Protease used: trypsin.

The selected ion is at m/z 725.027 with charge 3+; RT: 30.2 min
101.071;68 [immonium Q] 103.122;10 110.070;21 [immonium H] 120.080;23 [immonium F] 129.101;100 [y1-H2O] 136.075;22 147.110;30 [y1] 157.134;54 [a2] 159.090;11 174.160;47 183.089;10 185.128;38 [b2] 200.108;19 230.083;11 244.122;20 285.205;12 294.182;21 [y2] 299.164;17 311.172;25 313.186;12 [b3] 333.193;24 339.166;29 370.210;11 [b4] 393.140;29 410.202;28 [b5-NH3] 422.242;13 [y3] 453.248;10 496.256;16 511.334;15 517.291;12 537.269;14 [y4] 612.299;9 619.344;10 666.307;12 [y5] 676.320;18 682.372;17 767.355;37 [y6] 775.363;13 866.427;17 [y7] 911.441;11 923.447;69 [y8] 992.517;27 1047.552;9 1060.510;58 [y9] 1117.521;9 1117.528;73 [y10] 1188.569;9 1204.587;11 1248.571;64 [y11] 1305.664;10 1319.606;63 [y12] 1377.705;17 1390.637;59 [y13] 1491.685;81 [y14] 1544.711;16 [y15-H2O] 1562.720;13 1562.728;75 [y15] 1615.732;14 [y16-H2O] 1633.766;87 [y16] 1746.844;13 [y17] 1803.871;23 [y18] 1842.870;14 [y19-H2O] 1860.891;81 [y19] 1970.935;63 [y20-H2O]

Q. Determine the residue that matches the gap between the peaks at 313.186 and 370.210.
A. Difference 57.024, in line with glycine (G) (residue mass 57.021).

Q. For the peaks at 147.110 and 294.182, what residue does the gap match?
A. Gap of 147.072 observed, consistent with residue mass 147.068 for phenylalanine (F).

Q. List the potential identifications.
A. {"LAQGGLAATAAMGHGVTEDQFK": "99%"}